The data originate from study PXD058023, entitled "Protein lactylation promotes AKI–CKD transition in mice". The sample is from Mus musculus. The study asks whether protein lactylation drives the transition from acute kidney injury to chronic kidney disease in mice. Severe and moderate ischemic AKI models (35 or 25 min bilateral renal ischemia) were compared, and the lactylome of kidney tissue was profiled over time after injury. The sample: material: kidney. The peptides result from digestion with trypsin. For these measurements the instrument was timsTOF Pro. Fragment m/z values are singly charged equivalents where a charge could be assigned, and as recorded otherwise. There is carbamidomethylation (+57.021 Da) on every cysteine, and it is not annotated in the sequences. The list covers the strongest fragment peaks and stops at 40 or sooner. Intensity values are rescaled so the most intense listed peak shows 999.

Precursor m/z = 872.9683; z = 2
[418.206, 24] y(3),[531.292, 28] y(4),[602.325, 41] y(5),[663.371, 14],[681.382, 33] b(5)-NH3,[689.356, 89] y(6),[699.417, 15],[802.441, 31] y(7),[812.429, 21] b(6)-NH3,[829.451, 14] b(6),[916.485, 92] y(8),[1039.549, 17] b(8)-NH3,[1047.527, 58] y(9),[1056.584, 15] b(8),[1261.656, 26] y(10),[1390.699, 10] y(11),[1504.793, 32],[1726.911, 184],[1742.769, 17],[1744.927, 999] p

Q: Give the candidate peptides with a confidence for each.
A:
* QLIEK[hydroxyisobutyryl]MNLSAIQDR | 0.90